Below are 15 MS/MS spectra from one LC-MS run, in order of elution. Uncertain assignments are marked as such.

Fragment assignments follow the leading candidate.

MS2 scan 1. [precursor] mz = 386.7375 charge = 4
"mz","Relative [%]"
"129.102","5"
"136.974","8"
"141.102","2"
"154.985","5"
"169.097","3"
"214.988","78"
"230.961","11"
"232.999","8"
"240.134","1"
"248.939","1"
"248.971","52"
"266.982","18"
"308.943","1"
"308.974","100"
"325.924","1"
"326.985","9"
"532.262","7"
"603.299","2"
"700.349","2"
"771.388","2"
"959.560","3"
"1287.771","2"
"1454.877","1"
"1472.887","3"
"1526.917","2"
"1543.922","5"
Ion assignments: 129.10: y1-H2O | 240.13: b3-NH3 | 959.56: y9 | 1287.77: y12 | 1454.88: y14-H2O | 1472.89: y14 | 1543.92: p
Interpretation: AGKVTKSAQKAQKAK
How sure: uncertain, 60%

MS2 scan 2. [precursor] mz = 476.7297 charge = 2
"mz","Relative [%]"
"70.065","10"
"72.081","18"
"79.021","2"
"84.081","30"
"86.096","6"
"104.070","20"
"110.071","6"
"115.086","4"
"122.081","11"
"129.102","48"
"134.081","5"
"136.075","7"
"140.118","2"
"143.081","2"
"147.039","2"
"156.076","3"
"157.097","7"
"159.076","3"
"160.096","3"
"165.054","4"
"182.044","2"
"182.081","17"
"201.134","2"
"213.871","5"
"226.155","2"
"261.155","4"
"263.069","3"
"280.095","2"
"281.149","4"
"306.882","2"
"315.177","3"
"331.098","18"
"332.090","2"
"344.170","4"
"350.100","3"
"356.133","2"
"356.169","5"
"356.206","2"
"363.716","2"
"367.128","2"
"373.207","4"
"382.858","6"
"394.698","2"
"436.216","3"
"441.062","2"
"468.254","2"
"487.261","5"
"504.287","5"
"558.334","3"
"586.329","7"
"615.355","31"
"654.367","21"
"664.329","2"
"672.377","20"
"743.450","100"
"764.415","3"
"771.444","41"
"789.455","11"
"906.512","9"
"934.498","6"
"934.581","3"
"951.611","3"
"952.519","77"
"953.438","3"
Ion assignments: 86.10: imm. L/I | 159.08: b2 | 263.07: y2-NH3 | 280.10: y2 | 315.18: b3 | 350.10: y3-NH3 | 367.13: y3 | 558.33: a6 | 586.33: b6
Interpretation: ASRTGISNM(ox)
How sure: probable, 90%
Modifications: oxidation on M9

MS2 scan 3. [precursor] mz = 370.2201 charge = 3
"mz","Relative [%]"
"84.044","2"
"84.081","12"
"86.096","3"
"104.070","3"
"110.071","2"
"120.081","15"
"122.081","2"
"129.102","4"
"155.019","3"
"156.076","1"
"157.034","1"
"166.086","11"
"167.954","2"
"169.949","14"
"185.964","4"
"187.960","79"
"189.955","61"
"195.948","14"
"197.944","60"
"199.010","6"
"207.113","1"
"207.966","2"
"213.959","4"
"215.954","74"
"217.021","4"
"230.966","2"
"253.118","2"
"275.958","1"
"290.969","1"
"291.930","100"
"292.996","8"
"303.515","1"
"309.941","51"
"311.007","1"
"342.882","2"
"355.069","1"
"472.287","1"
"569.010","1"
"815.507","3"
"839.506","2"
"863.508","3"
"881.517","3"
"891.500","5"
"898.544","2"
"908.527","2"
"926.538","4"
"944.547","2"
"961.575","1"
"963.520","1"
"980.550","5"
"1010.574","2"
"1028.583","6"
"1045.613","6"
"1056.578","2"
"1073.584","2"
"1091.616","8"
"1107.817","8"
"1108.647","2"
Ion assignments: 84.04: imm. Q-NH3 | 84.08: imm. K-NH3 | 86.10: imm. L/I | 120.08: imm. F | 166.09: y1 | 253.12: y2 | 472.29: b8²⁺ | 839.51: b7-NH3 | 926.54: b8-NH3 | 963.52: y8-NH3 | 980.55: y8 | 1108.65: p
Interpretation: KIRTKTQSF
How sure: probable, 90%
Modifications: none
Species: Homo sapiens

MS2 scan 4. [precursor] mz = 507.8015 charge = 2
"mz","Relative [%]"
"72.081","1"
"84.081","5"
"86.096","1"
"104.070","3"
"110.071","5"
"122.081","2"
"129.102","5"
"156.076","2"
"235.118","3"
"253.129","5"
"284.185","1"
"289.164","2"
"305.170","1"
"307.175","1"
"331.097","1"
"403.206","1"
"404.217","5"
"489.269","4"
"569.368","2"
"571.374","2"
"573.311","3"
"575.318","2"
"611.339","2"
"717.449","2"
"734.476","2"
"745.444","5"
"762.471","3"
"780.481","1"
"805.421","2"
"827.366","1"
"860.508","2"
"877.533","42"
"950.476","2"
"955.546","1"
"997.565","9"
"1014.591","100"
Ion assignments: 72.08: imm. V | 110.07: imm. H | 156.08: y1 | 235.12: y2-H2O | 253.13: y2 | 734.48: a7 | 745.44: b7-NH3 | 762.47: b7 | 1014.59: p
Interpretation: RVRPGPVPH
How sure: probable, 90%
Modifications: none
Species: Homo sapiens

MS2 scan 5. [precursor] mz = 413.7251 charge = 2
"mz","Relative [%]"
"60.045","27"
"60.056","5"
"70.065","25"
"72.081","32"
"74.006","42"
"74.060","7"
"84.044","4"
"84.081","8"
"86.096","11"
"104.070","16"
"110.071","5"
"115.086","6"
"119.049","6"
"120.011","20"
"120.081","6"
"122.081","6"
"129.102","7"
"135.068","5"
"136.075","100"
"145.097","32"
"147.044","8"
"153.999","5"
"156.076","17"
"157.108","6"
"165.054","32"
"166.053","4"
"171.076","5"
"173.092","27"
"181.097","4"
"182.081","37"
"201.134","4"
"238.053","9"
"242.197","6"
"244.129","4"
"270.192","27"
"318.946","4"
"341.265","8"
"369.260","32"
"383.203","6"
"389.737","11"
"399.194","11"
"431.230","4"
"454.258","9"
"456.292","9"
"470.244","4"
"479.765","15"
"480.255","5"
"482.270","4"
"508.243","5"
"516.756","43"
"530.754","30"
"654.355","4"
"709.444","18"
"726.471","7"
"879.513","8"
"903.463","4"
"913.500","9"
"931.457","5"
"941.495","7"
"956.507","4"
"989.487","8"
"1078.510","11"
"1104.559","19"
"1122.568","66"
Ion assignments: 72.08: imm. V | 74.06: a1 | 110.07: imm. H | 145.10: a2 | 156.08: y1 | 173.09: b2 | 244.13: b3 | 383.20: y4 | 482.27: y5 | 654.36: y7
Interpretation: TAATVAGVH
How sure: probable, 90%
Modifications: none
Species: Homo sapiens

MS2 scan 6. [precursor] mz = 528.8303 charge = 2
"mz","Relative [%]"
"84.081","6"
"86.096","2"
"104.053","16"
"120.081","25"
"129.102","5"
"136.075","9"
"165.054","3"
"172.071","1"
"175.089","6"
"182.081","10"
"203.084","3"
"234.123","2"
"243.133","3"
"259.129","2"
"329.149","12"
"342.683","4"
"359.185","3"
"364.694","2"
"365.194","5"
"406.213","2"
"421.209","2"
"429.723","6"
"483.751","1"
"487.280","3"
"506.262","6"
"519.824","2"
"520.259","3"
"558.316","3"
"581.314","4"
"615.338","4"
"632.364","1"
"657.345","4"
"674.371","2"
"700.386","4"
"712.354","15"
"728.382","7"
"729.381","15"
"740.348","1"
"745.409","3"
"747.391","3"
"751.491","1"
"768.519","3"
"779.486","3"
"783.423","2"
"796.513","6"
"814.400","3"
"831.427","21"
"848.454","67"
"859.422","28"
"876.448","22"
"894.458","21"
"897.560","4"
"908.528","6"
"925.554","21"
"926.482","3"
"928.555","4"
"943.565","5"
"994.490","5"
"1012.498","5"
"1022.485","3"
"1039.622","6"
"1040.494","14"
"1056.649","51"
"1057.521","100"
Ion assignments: 84.08: imm. K-NH3 | 86.10: imm. L/I | 243.13: y2-H2O | 519.82: p-H2O²⁺ | 768.52: a7 | 779.49: b7-NH3 | 796.51: b7 | 897.56: a8 | 908.53: b8-NH3 | 925.55: b8 | 928.56: y8 | 1056.65: p
Interpretation: KGKRINVEL
How sure: probable, 90%
Modifications: none
Species: Homo sapiens

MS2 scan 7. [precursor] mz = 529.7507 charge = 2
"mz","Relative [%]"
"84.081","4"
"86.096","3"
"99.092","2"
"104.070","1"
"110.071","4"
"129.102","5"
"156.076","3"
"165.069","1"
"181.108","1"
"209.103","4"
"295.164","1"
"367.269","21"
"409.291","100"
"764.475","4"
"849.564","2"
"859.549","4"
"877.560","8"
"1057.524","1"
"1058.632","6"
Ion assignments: 110.07: imm. H | 156.08: y1
Interpretation: M(ox)QSNVEVVH
How sure: uncertain, 60%

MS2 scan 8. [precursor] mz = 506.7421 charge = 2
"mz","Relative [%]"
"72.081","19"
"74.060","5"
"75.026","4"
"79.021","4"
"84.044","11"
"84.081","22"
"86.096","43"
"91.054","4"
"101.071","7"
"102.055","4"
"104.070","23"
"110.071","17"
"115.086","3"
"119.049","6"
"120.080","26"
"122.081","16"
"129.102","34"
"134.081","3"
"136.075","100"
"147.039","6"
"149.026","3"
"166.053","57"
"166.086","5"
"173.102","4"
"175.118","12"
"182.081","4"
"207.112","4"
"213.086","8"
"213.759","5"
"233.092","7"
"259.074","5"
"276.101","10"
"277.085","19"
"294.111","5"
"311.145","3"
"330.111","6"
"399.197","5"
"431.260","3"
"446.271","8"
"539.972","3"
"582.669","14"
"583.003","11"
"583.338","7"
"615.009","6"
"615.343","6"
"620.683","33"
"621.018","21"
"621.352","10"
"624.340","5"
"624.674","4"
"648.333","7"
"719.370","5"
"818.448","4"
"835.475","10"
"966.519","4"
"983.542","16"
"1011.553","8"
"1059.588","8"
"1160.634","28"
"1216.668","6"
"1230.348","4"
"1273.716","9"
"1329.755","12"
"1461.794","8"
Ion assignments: 72.08: imm. V | 84.04: imm. Q-NH3 | 84.08: imm. K-NH3 | 101.07: imm. Q | 102.06: y1-CH4SO | 120.08: imm. F | 166.05: y1 | 207.11: a2 | 276.10: y2-H2O | 277.09: y2-NH3 | 294.11: y2 | 648.33: b6 | 719.37: b7
Interpretation: FSKADVAQM(ox)
How sure: probable, 90%
Modifications: oxidation on M9
Species: Homo sapiens

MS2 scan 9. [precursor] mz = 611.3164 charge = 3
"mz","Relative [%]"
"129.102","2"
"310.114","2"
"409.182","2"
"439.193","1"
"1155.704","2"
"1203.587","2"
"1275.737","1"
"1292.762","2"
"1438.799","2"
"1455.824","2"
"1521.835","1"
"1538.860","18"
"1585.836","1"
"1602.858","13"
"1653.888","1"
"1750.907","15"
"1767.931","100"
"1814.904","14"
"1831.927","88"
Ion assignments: 1155.70: y10 | 1275.74: y11-NH3 | 1292.76: y11 | 1438.80: y12-NH3 | 1455.82: y12 | 1538.86: y13-CH4SO | 1585.84: y13-NH3 | 1602.86: y13 | 1653.89: y14-CH4SO | 1831.93: p
Interpretation: NDM(ox)YHSRALQVVRAR
How sure: probable, 90%
Modifications: oxidation on M3
Species: Homo sapiens

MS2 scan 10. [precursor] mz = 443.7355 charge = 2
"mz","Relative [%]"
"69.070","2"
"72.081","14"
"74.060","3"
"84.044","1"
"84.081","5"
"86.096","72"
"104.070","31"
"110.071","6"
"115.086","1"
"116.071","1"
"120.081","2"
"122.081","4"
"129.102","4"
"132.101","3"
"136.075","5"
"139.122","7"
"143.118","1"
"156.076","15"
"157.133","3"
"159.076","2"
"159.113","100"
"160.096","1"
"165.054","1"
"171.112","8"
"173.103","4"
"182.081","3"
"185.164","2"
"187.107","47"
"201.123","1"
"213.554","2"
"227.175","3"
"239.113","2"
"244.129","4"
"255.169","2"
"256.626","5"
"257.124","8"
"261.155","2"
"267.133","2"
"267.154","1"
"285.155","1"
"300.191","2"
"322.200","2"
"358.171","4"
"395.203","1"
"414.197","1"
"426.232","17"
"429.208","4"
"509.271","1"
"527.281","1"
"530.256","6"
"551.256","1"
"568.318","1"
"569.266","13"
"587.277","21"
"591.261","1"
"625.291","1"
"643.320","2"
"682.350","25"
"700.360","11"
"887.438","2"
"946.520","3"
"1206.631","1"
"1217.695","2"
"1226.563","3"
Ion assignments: 72.08: imm. V | 74.06: imm. T | 86.10: imm. L/I | 110.07: imm. H | 143.12: int. IG-CO | 156.08: y1 | 159.08: int. GT | 159.11: a2 | 171.11: int. IG | 187.11: b2 | 239.11: y2-H2O | 256.63: y5-H2O²⁺ | 257.12: y2 | 300.19: b3 | 358.17: y3 | 429.21: y4 | 530.26: y5 | 569.27: y6-H2O | 587.28: y6 | 682.35: y7-H2O | 700.36: y7
Interpretation: SVIGTATTH
How sure: secure, 99%
Modifications: none
Species: Homo sapiens

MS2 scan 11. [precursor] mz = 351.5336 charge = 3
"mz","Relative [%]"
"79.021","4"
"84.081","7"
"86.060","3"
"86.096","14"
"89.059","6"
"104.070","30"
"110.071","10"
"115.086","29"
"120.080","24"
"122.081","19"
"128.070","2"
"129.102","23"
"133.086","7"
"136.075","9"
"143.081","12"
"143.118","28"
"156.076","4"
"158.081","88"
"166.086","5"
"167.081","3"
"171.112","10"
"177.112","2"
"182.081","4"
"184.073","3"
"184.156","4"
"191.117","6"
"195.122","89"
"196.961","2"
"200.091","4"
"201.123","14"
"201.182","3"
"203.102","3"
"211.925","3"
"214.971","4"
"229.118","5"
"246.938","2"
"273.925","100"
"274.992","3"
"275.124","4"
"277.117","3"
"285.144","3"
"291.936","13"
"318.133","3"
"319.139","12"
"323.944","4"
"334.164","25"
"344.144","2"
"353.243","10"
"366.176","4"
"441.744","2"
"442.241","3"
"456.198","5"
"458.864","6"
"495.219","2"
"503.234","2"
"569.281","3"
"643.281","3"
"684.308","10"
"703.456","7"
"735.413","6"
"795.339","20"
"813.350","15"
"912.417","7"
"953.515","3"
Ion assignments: 84.08: imm. K-NH3 | 120.08: imm. F | 143.12: a2 | 166.09: y1 | 171.11: b2 | 277.12: y2-NH3 | 441.74: y7²⁺ | 735.41: y6 | 953.52: y8
Interpretation: VAFKNAKQF
How sure: probable, 90%
Modifications: none
Species: Homo sapiens

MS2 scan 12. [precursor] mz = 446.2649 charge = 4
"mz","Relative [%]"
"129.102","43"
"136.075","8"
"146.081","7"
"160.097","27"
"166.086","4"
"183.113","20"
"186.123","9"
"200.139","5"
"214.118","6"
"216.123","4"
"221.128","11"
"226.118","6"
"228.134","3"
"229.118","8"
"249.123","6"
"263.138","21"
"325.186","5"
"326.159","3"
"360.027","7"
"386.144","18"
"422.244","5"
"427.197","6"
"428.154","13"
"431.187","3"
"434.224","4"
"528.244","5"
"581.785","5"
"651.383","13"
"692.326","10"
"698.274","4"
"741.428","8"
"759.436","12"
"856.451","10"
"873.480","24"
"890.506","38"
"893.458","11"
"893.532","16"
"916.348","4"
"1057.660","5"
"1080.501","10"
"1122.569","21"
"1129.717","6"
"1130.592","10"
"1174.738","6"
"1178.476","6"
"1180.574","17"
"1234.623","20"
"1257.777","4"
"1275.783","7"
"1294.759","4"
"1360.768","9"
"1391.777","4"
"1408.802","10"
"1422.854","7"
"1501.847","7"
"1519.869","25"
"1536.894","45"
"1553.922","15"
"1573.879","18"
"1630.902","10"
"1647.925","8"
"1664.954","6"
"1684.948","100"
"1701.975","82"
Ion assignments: 226.12: b2-NH3 | 228.13: y2-H2O | 229.12: y2-NH3 | 325.19: b3-NH3 | 1057.66: b9-H2O | 1174.74: b10 | 1257.78: b11-H2O | 1275.78: b11 | 1422.85: b12 | 1519.87: b13-NH3 | 1536.89: b13 | 1647.93: b14-NH3 | 1664.95: b14
Interpretation: KNVVKIQKHVTFNQV
How sure: probable, 90%
Modifications: none
Species: Homo sapiens

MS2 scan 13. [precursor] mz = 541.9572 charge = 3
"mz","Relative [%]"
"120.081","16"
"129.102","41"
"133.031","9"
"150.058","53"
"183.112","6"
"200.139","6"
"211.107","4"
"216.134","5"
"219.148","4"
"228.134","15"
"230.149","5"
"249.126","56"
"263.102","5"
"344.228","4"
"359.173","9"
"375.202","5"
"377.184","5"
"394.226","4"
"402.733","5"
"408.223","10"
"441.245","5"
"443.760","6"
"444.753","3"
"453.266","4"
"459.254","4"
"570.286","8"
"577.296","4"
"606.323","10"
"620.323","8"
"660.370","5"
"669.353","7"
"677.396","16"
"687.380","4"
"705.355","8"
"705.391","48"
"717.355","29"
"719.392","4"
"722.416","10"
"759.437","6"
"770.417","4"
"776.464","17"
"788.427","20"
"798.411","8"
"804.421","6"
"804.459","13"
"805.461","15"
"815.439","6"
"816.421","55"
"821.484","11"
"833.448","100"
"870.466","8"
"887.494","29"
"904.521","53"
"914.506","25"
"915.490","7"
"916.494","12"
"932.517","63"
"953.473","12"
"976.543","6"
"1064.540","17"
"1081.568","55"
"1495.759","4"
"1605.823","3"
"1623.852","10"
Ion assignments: 120.08: imm. F | 230.15: a2 | 408.22: y8-NH3²⁺ | 620.32: y6 | 705.36: b6 | 719.39: y7 | 815.44: y8-NH3 | 1495.76: y14 | 1623.85: p
Interpretation: KEFDGKSLVSVTKEG
How sure: probable, 90%
Modifications: none

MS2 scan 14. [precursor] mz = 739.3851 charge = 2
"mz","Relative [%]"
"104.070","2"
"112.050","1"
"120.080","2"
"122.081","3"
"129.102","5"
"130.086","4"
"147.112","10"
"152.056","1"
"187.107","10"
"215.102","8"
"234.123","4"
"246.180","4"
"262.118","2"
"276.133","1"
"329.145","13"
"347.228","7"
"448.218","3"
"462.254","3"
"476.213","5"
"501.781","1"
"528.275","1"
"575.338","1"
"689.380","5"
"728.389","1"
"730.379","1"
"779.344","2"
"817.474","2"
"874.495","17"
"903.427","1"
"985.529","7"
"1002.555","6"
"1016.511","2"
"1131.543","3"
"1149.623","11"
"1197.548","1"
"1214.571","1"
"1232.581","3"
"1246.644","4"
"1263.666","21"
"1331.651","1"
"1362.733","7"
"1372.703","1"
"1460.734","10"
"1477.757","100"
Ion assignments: 120.08: imm. F | 129.10: y1-H2O | 130.09: y1-NH3 | 147.11: y1 | 187.11: a2 | 215.10: b2 | 234.12: int. NF-CO | 246.18: y2 | 262.12: int. NF | 276.13: int. FQ | 329.15: b3 | 347.23: y3 | 448.22: a4 | 462.25: y4 | 476.21: b4 | 501.78: y9²⁺ | 575.34: y5 | 689.38: y6 | 730.38: p-H2O²⁺ | 817.47: y7 | 874.50: y8 | 903.43: b8 | 985.53: y9-NH3 | 1002.56: y9 | 1016.51: b9 | 1131.54: b10 | 1149.62: y10 | 1214.57: b11-H2O | 1232.58: b11 | 1246.64: y11-NH3 | 1263.67: y11 | 1331.65: b12 | 1362.73: y12 | 1477.76: p
Interpretation: DVNFQGKNLDTVK
How sure: secure, 99%
Modifications: none
Species: Homo sapiens

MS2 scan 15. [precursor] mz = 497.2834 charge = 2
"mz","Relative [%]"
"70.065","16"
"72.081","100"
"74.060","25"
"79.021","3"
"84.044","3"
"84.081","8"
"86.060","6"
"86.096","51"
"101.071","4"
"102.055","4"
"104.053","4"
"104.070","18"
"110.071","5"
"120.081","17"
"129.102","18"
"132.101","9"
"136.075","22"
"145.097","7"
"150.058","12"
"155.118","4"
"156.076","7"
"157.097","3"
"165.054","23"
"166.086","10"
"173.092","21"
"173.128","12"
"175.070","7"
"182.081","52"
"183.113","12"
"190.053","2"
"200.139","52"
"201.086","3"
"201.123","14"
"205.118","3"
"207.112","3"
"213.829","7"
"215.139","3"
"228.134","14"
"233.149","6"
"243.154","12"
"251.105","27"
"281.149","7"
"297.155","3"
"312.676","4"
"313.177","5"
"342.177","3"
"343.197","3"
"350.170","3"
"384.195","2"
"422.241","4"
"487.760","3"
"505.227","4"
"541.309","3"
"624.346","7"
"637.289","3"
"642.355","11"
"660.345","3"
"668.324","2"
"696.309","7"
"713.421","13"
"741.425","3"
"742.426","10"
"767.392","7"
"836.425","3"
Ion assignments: 72.08: imm. V | 74.06: imm. T | 84.04: imm. E-H2O | 84.08: imm. K-NH3 | 86.10: imm. L/I | 102.06: imm. E | 136.08: imm. Y | 145.10: int. AT-CO | 173.09: int. AT | 173.13: int. TV-CO | 182.08: y1 | 183.11: b2-NH3 | 200.14: b2 | 201.09: int. AE | 201.12: int. TV | 281.15: y2 | 713.42: b7
Interpretation: KATVIAEVY
How sure: favoured, 80%

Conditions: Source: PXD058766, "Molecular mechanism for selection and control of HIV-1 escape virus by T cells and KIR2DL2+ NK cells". Species in the dataset: Homo sapiens and Human immunodeficiency virus 1. The sample: strain: CD4.221-C*12:02; material: B lymphoblastoid cells; treatment: HIV-1 NL4-3 infection; genotype: virus wild type; time: 3 days post infection; extract: HLA class I peptides (W6/32 immunoprecipitation); fraction: even fraction pool. Enzyme: none (no digestion step). Recorded on Q Exactive HF.